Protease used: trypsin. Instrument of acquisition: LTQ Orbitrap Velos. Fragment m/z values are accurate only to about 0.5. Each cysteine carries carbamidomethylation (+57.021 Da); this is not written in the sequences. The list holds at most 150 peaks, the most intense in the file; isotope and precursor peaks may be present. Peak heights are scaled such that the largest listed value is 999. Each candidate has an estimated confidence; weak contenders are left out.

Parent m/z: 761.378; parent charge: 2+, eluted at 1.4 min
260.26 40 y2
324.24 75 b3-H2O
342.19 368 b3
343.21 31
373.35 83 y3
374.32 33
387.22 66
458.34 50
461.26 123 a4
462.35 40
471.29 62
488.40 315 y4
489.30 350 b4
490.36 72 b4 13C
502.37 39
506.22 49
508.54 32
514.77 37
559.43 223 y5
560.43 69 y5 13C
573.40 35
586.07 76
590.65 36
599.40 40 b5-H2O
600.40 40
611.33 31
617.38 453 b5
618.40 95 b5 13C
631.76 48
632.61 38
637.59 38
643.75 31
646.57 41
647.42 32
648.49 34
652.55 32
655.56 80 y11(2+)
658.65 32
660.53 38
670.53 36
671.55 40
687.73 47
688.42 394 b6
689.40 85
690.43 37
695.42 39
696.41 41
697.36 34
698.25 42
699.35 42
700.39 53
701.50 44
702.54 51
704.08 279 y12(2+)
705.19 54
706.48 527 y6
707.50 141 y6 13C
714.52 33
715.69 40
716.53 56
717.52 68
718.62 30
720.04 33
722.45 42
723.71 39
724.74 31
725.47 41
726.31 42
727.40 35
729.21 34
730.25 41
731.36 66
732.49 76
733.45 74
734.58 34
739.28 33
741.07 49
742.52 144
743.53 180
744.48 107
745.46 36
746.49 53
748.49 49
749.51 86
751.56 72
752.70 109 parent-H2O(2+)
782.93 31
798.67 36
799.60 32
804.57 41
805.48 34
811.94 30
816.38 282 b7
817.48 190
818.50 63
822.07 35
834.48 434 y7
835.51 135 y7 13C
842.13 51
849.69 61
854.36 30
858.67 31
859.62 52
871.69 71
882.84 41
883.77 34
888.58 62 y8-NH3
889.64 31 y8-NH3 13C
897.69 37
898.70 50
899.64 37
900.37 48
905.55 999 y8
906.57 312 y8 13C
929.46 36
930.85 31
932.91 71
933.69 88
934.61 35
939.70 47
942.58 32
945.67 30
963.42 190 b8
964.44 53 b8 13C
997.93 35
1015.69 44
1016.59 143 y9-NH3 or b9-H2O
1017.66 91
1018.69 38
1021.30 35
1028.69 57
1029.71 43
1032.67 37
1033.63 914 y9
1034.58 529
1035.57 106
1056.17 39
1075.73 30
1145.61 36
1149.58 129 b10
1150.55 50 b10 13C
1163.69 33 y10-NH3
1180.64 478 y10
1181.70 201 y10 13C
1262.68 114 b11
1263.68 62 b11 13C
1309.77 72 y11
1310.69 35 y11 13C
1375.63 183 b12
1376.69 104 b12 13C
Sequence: DPEFQAQFADLLK (confidence 99%)
Elemental formula: C70H104N16O22
Calculated monoisotopic mass: 1520.7511 Da
Intensity explained: 60%
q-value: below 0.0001
Neutral mass: 1520.741 Da